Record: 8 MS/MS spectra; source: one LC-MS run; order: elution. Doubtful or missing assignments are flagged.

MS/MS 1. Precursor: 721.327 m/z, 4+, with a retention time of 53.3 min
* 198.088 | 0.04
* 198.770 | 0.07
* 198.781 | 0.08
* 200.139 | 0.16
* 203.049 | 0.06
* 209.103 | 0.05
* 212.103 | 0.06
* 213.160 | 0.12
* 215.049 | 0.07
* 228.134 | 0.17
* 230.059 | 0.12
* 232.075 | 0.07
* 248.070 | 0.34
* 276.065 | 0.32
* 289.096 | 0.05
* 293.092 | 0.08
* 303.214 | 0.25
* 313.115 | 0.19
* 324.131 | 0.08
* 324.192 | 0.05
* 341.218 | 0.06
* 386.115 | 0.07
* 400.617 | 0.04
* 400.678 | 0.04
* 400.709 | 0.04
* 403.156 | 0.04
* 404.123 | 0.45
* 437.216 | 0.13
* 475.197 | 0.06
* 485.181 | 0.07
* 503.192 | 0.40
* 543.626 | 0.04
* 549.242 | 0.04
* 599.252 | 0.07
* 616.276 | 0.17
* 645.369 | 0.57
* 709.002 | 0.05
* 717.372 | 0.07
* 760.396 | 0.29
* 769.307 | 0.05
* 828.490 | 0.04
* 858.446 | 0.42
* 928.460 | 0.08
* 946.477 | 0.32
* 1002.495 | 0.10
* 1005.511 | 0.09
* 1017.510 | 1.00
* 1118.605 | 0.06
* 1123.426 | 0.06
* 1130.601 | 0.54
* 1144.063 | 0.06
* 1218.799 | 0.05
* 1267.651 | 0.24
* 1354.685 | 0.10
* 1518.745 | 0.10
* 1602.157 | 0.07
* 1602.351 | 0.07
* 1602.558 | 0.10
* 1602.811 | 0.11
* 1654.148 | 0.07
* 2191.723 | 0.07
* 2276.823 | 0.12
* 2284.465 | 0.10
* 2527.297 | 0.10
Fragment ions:
  200.139 internal-QV-CO
  213.160 internal-VI
  228.134 internal-QV
  232.075 internal-AC[Carbamidomethyl]
  248.070 a2
  276.065 b2
  289.096 internal-C[Carbamidomethyl]Q
  303.214 y2
  341.218 internal-QVI
  386.115 b3-H2O
  404.123 b3
  475.197 a4
  485.181 b4-H2O
  503.192 b4
  599.252 b5-NH3
  616.276 b5
  645.369 y5
  760.396 y6
  928.460 y7-H2O
  946.477 y7
  1017.510 y8
  1130.601 y9
  1267.651 y10
  1354.685 y11
Match: N[Deamidated]C[Carbamidomethyl]QVIAC[Carbamidomethyl]STDSQYSHLAWDNLDRK
P(correct): 98%
Elemental formula: C120H184N36O43S2
Explained intensity: 65%

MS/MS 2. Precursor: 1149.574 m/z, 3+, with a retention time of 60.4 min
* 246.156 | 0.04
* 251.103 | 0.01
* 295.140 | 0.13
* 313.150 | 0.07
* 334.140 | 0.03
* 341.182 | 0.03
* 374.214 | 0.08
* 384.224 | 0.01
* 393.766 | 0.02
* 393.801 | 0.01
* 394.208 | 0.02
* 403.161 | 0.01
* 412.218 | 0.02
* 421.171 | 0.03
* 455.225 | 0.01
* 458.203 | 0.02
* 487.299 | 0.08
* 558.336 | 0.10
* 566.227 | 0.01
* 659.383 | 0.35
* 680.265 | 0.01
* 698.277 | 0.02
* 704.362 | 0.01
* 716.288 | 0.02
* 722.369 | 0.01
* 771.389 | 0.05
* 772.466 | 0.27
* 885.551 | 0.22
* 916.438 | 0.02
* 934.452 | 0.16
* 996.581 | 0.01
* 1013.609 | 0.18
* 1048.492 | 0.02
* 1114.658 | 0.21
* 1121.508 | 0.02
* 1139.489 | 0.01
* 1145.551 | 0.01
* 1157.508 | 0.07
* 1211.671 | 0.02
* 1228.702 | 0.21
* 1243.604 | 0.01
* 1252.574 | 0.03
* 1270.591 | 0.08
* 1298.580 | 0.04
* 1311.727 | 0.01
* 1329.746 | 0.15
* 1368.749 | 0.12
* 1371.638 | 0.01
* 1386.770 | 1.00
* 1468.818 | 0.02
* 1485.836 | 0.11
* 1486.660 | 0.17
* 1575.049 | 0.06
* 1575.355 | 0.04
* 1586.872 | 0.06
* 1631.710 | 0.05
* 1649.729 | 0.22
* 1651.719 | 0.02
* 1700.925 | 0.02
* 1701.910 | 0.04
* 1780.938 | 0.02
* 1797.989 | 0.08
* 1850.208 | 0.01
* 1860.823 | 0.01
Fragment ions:
  246.156 y2
  251.103 internal-SY
  295.140 internal-PNT-H2O
  313.150 internal-PNT
  334.140 b3-H2O
  341.182 internal-PDK
  374.214 y3
  384.224 internal-ALQA
  412.218 internal-PNTV
  421.171 b4-H2O
  455.225 internal-NPDK
  487.299 y4
  558.336 y5
  659.383 y6
  698.277 b6-H2O
  716.288 b6
  772.466 y7
  885.551 y8
  996.581 y9-NH3
  1013.609 y9
  1114.658 y10
  1139.489 b10-H2O
  1157.508 b10
  1211.671 y11-NH3
  1228.702 y11
  1252.574 b11-H2O
  1270.591 b11
  1311.727 y12-H2O
  1329.746 y12
  1368.749 y13-H2O
  1371.638 b12
  1386.770 y13
  1468.818 y14-NH3
  1485.836 y14
  1486.660 b13
  1586.872 y15
  1631.710 b14-H2O
  1649.729 b14
  1700.925 y16
  1780.938 y17-NH3
  1797.989 y17
  1860.823 b16
Match: TSYSYNPDKTITDYPNTVGTNTQLITALQAR
P(correct): 75%

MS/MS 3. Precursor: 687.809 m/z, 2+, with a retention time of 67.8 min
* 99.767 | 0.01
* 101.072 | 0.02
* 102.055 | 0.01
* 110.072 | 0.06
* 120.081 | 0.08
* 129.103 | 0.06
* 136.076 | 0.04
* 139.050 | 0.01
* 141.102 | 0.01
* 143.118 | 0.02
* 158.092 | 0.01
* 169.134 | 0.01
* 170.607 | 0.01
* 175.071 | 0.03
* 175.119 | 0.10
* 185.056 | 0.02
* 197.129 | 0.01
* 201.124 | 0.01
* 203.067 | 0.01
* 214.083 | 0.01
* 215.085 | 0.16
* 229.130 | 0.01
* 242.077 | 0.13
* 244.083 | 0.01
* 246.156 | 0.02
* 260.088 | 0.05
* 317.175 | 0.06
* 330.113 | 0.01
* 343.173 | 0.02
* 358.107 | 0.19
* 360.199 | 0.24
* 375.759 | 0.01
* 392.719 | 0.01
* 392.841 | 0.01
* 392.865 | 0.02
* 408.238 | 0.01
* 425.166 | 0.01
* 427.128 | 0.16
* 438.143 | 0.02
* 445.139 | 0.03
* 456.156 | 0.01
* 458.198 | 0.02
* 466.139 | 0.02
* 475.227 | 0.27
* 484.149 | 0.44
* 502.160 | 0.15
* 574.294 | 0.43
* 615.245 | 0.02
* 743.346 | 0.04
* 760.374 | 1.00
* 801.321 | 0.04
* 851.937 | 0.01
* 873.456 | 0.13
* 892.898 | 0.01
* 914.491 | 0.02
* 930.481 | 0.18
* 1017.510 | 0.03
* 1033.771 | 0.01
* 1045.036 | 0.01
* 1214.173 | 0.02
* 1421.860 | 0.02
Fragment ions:
  158.092 y1-NH3
  175.071 internal-DS-CO
  175.119 y1
  185.056 internal-DS-H2O
  203.067 internal-DS
  215.085 a2
  229.130 y2-NH3
  242.077 internal-DSG-H2O
  246.156 y2
  260.088 internal-DSG
  330.113 a3
  343.173 y3-NH3
  358.107 b3
  360.199 y3
  427.128 b4-H2O
  445.139 b4
  458.198 y4-NH3
  475.227 y4
  484.149 b5-H2O
  502.160 b5
  574.294 y5
  615.245 b6
  743.346 y6-NH3
  760.374 y6
  801.321 b7
  873.456 y7
  930.481 y8
  1017.510 y9
Match: C[Pyro-carbamidomethyl]VDSGLWVDNAR
P(correct): 70%

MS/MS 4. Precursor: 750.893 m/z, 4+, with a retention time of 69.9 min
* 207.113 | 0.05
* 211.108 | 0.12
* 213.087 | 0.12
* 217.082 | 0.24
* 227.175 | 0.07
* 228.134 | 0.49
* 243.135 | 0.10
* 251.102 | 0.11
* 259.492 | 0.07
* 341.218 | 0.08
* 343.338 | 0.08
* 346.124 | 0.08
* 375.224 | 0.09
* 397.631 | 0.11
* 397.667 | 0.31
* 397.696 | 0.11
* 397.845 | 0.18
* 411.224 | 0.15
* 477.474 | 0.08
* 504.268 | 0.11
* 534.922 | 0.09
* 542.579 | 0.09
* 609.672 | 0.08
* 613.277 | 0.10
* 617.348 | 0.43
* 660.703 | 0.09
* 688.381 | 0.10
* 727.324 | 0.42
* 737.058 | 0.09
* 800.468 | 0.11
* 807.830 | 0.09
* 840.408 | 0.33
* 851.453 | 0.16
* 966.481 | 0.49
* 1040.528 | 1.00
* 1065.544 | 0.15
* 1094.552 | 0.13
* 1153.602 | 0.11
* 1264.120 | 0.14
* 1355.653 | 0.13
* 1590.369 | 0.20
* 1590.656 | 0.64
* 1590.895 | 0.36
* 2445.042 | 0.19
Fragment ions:
  211.108 b2-NH3
  228.134 b2
  341.218 b3
  375.224 y3
  411.224 internal-PVVD
  504.268 y4
  617.348 y5
  688.381 y6
  851.453 y7
  966.481 y8
  1065.544 y9
Match: VQLLSNYVHEHFVATPVVDYALEVEK as its M+1 isotope
P(correct): 85%
Elemental formula: C139H211N33O41
Explained intensity: 28%
Organism: Schistosoma mansoni

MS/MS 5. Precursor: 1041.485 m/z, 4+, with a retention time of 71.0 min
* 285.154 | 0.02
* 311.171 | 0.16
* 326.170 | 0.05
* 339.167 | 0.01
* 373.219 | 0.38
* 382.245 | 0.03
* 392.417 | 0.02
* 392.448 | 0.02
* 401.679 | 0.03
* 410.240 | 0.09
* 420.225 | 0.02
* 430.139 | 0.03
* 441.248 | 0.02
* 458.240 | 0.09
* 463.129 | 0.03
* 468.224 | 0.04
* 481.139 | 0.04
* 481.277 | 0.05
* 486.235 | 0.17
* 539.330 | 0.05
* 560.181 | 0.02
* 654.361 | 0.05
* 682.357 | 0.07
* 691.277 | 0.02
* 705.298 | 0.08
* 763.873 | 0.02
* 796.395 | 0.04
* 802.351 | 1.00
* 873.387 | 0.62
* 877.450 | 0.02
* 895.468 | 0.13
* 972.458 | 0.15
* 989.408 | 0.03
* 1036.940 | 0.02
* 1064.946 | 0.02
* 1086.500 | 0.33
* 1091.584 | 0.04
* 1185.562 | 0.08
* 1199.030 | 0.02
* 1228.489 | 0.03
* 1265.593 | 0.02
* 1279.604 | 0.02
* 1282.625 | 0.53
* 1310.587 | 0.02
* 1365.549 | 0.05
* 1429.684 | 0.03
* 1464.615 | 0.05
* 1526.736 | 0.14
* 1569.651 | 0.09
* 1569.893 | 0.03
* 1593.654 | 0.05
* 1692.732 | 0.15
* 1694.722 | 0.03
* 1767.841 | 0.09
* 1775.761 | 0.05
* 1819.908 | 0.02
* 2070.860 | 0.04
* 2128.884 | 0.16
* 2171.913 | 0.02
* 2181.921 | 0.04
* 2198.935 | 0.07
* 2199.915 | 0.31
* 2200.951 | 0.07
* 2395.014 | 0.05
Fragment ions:
  285.154 internal-NVA
  311.171 internal-PVN
  326.170 internal-PID
  339.167 internal-PGSP
  373.219 y3
  401.679 y7^2+
  410.240 internal-PVNV
  430.139 internal-PGC[Carbamidomethyl]D
  441.248 internal-PFPV
  458.240 internal-FPVN
  463.129 b4-H2O
  481.139 b4
  481.277 internal-PVNVA
  486.235 internal-PGSPF
  560.181 b5-H2O
  654.361 internal-PFPVNV
  691.277 b6
  705.298 y6
  763.873 y14^2+
  802.351 y7
  873.387 y8
  972.458 y9
  1064.946 b19^2+
  1086.500 y10
  1185.562 y11
  1228.489 b11
  1265.593 y12-NH3
  1282.625 y12
  1365.549 b12
  1429.684 y13
  1464.615 b13
  1526.736 y14
  1593.654 b14
  1692.732 b15
  1767.841 y17
  1775.761 b16-H2O
  2128.884 b19
  2181.921 b20-H2O
  2199.915 b20
Match: C[Pyro-carbamidomethyl]SYSPIDDGLHHVEVTYDGAPVPGSPFPVNVAPGC[Carbamidomethyl]DPTR
P(correct): 35%

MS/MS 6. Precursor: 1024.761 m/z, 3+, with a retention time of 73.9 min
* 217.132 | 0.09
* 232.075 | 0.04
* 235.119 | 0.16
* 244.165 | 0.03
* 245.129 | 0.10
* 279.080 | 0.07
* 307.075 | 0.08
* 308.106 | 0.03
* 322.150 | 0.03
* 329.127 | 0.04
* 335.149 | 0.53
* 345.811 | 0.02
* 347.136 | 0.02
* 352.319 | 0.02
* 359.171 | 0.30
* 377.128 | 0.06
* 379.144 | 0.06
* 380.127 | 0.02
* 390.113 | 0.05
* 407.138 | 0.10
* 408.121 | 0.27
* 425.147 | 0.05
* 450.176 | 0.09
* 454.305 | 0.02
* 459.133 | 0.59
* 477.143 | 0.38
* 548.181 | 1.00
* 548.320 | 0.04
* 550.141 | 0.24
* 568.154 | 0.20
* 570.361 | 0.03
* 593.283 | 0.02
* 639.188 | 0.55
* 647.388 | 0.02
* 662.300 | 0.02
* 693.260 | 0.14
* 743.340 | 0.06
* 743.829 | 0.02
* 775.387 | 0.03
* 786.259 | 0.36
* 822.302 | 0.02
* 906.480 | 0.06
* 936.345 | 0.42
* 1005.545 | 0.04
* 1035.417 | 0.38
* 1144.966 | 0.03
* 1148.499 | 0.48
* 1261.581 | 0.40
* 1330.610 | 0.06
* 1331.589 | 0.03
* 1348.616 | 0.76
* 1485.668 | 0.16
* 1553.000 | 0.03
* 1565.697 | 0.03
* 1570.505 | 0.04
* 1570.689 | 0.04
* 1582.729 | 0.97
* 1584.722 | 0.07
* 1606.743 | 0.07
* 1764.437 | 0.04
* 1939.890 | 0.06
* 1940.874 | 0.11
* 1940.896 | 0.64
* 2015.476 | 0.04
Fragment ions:
  217.132 internal-PF-CO
  232.075 internal-C[Carbamidomethyl]A
  235.119 internal-PH
  245.129 internal-PF
  279.080 a2
  307.075 b2
  308.106 internal-FC[Carbamidomethyl]
  322.150 internal-PHS
  335.149 y2
  347.136 y5^2+
  359.171 internal-PFN
  379.144 internal-C[Carbamidomethyl]AF
  380.127 a3
  390.113 b3-H2O
  407.138 internal-YTC[Carbamidomethyl]-H2O
  408.121 b3
  425.147 internal-YTC[Carbamidomethyl]
  450.176 y3
  548.181 y4-NH3
  548.320 internal-PHSLL
  550.141 b4-H2O
  568.154 b4
  593.283 internal-PFNPH
  639.188 b5
  647.388 internal-PHSLLV
  693.260 y5
  743.340 y12^2+
  786.259 b6
  822.302 y6
  936.345 y7
  1035.417 y8
  1148.499 y9
  1261.581 y10
  1330.610 y11-H2O
  1331.589 y11-NH3
  1348.616 y11
  1485.668 y12
  1565.697 y13-NH3
  1582.729 y13
  1940.896 y16
Match: C[Pyro-carbamidomethyl]YTC[Carbamidomethyl]AFC[Carbamidomethyl]SVPFNPHSLLVNEQDDC[Carbamidomethyl]R
P(correct): 75%

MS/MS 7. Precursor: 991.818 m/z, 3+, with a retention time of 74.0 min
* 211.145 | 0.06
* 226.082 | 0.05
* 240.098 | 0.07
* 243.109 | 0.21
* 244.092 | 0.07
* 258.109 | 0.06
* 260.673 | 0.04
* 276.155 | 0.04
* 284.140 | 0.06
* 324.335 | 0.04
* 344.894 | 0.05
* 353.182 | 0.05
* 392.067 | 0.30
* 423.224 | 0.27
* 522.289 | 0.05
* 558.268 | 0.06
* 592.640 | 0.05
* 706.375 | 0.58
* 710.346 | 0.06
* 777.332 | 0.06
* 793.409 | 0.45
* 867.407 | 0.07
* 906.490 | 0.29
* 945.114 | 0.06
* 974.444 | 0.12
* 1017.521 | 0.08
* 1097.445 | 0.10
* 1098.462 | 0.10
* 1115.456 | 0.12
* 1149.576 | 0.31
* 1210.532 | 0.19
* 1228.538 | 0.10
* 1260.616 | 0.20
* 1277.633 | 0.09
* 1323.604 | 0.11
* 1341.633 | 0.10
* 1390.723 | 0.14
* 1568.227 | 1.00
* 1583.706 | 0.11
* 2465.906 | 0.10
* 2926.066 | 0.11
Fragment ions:
  240.098 b2-H2O
  243.109 internal-NQ
  244.092 internal-QD
  258.109 b2
  276.155 y2
  353.182 b3-H2O
  423.224 y3
  522.289 y4
  706.375 y6
  793.409 y7
  867.407 b7-H2O
  906.490 y8
  1017.521 y9-NH3
  1097.445 b9-H2O
  1115.456 b9
  1149.576 y10
  1210.532 b10-H2O
  1228.538 b10
  1260.616 y11-NH3
  1277.633 y11
  1323.604 b11-H2O
  1341.633 b11
  1390.723 y12
Match: EQITEHFN[Deamidated]DIINQLQDQLSPSVFEK
P(correct): 95%
Elemental formula: C131H201N33O46
Explained intensity: 61%
Organism: Schistosoma mansoni

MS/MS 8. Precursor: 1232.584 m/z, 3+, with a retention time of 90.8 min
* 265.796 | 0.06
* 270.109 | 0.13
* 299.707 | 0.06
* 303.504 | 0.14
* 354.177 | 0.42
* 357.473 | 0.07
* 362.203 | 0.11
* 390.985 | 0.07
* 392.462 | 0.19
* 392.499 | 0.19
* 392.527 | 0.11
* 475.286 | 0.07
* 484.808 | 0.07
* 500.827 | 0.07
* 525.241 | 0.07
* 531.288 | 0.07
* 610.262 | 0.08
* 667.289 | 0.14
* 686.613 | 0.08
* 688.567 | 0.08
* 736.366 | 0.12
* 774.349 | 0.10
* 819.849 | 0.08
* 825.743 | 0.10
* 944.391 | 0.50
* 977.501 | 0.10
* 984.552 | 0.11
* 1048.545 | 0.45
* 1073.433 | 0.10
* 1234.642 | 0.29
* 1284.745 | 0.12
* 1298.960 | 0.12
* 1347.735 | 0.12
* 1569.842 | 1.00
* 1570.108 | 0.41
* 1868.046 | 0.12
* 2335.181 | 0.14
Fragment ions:
  270.109 internal-PDG
  362.203 y3
  475.286 y4
  610.262 b5
  667.289 b6
  736.366 y6
  944.391 b8
  977.501 y8
  1048.545 y9
  1073.433 b9
  1234.642 y11
  1347.735 y12
Match: C[Carbamidomethyl]LPQ[Ammonia-loss]QGNYEFASTLVC[Carbamidomethyl]DPDGLLSVAQINM[Oxidation]LNTK
P(correct): 15%
Lower-ranked matches: C[Carbamidomethyl]LPQQ[Ammonia-loss]GNYEFASTLVC[Carbamidomethyl]DPDGLLSVAQINM[Oxidation]LNTK (15%); C[Carbamidomethyl]LPQQGN[Ammonia-loss]YEFASTLVC[Carbamidomethyl]DPDGLLSVAQINM[Oxidation]LNTK (10%)
Localization is not certain.

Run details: The sample was taken from Schistosoma mansoni. Experimental condition: material: esophageal fragment; time: adult, 45 days after mouse infection. The proteins were cleaved with trypsin.